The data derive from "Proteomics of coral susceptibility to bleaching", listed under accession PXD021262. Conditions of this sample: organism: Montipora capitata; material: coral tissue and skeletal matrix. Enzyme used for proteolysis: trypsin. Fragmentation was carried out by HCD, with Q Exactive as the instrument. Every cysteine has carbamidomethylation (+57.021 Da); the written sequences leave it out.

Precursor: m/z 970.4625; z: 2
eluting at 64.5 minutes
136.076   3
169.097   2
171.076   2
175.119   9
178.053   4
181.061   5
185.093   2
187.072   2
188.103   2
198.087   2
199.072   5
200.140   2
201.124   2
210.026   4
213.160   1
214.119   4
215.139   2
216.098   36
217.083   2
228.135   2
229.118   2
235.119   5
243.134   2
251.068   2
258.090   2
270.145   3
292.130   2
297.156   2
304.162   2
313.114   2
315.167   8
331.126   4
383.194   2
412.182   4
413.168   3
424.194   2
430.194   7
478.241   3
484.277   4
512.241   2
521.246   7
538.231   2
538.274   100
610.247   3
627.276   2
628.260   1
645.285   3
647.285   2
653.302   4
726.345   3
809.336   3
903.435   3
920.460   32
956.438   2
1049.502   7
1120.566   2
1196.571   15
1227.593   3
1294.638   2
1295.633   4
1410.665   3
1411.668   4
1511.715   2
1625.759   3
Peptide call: SQVNTDVFEPAVDPHER (very strong)
Elemental formula: C83H126N24O30
Theoretical neutral mass: 1938.9072 Da
Precursor neutral mass: 1938.910 Da
Ions assigned: int. PA 169.097; y_1 175.119; a_2 188.103; b_2-H2O 198.087; b_2-NH3 199.072; int. QV-CO 200.140; int. VN 214.119; b_2 216.098; int. TD 217.083; int. QV 228.135; int. PH 235.119; b_3-H2O 297.156; y_2 304.162; int. NTD-H2O 313.114; b_3 315.167; int. NTD 331.126; int. PAVD 383.194; b_4-NH3 412.182; y_3-NH3 424.194; int. VNTD 430.194; y_4-NH3 521.246; y_4 538.274; b_6-H2O 627.276; b_6-NH3 628.260; b_6 645.285; y_5 653.302; b_7-H2O 726.345; y_8-NH3 903.435; y_8 920.460; y_9 1049.502; y_10 1196.571; y_11 1295.633; y_12 1410.665; y_12 iso1 1411.668; y_13 1511.715; y_14 1625.759